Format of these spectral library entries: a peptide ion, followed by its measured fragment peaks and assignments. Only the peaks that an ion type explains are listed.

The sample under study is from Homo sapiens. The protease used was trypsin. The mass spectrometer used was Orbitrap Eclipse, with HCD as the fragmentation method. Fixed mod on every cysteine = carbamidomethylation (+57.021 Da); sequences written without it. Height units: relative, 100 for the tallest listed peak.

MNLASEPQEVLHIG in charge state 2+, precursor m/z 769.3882
157.133	4	int(LA-CO)
185.129	4	int(LA)
185.165	3	int(VL-CO)
200.140	8	int(NL-CO)
201.123	20	int(EV-CO)
213.160	2	int(VL)
218.097	4	a2
223.155	5	int(LH-CO)
226.119	4	int(PQ)
228.134	12	int(NL)
229.064	8	b2-NH3
229.118	14	int(EV)
246.091	100	b2
251.150	15	int(LH)
299.173	6	int(NLA)
326.182	26	y3
331.183	3	a3
342.149	3	b3-NH3
350.219	3	int(VLH)
355.159	10	int(EPQ)
359.175	40	b3
402.216	2	a4
413.187	3	b4-NH3
430.210	5	b4
439.267	14	y4
446.749	7	y8^2
454.228	9	int(PQEV)
517.242	4	b5
538.335	6	y5
567.313	7	int(PQEVL)
667.380	4	y6
704.374	22	int(PQEVLH)
892.487	56	y8
1003.529	4	y9-H2O
1021.534	7	y9
1108.562	29	y10
1162.567	3	y11-NH3
1179.596	24	y11
1292.683	6	y12
Conf.: 0.99

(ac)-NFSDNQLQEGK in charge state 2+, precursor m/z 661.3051
120.081	84	immonium F
129.066	12	a1
129.102	18	y1-H2O
130.086	8	y1-NH3
147.113	10	y1
157.061	5	b1
186.124	6	y2-H2O
187.108	3	y2-NH3
203.066	3	int(SD)
204.134	33	y2
217.097	23	int(FS-H2O)
235.107	3	int(FS)
243.110	9	int(NQ)
276.134	65	a2
286.118	21	b2-H2O
287.104	10	b2-NH3
304.130	22	b2
315.167	21	y3-H2O
333.178	25	y3
356.196	3	int(NQL)
358.136	7	int(DNQ)
371.195	4	int(LQE)
373.152	3	b3-H2O
391.161	5	b3
443.224	11	y4-H2O
444.209	24	y4-NH3
445.167	8	int(SDNQ)
461.235	31	y4
471.219	4	int(DNQL)
574.320	30	y5
685.353	9	y6-NH3
702.381	7	y6
748.294	4	b6
799.398	6	y7-NH3
816.424	22	y7
843.370	3	b7-H2O
914.424	7	y8-NH3
931.447	40	y8
1000.472	7	y9-H2O
1001.451	15	y9-NH3
1018.478	100	y9
Conf.: 0.85